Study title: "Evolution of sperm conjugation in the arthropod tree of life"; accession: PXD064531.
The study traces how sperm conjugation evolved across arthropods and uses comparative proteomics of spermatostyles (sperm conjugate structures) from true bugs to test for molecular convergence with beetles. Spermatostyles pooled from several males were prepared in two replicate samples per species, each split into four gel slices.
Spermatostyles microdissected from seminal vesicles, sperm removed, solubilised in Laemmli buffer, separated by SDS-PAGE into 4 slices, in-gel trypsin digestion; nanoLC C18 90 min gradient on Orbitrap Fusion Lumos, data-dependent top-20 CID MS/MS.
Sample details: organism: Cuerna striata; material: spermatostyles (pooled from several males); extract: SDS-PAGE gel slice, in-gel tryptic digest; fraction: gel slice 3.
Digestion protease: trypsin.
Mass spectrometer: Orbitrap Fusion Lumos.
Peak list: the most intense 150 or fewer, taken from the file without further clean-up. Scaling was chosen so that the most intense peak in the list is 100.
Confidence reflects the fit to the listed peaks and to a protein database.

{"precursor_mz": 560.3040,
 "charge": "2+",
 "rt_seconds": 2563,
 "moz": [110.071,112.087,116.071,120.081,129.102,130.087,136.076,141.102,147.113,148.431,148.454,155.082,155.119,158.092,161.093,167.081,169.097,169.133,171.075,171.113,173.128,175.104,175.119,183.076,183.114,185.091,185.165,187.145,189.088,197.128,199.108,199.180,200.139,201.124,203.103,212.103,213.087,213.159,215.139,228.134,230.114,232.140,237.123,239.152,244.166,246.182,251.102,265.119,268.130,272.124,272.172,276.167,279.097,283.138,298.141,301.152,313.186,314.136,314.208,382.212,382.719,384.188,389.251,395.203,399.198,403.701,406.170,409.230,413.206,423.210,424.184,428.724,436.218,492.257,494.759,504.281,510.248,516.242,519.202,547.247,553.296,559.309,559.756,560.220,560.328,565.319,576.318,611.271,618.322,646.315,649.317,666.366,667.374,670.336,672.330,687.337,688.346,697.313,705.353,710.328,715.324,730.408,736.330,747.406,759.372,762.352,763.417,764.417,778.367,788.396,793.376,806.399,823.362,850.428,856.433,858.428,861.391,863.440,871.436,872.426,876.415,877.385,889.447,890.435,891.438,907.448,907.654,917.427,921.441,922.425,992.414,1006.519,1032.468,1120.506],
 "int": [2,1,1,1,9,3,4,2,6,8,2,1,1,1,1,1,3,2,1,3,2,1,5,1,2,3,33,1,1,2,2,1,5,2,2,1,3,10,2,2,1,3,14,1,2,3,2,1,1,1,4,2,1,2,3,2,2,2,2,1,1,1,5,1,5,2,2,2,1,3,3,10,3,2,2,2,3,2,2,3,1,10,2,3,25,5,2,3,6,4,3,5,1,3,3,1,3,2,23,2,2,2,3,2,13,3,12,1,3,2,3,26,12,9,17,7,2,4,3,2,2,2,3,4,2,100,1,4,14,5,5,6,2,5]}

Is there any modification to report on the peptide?
No modifications to list.

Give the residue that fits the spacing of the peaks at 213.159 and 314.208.
The match is threonine (T): gap 101.049, residue mass 101.048.

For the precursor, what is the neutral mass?
Neutral mass = 2 × (m/z − 1.00728) = 1118.593 Da.

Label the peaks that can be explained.
175.119 is y1, 276.167 is y2, 389.251 is y3, 504.281 is y4, 618.322 is y5, 705.353 is y6, 806.399 is y7, 403.701 is y7++, 907.448 is y8, 1006.519 is y9, 213.159 is b2, 314.208 is b3, 158.092 is y1-NH3, 301.152 is y5-NH3++, 687.337 is y6-H2O, 788.396 is y7-H2O, 889.447 is y8-H2O, 494.759 is y9-H2O++, 185.165 is a2, 161.093 is internal TS-CO, 171.075 is internal TS-H2O, 173.128 is internal VT-CO, 183.114 is internal VT-H2O, 185.091 is internal TT-H2O, 187.145 is internal IT-CO, 189.088 is internal TS, 197.128 is internal IT-H2O, 201.124 is internal VT, 203.103 is internal TT, 215.139 is internal IT, 112.087 is imm(R-NH3)

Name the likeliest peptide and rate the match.
LVTTSNDITR, probability 0.99
Likely co-fragmented peptide: TPVSEDM(+15.99)LGR, 2+, precursor 560.77. Ions: 199.108 is b2, 232.140 is y2, 492.257 is y4, 736.330 is y6, 823.362 is y7, 922.425 is y8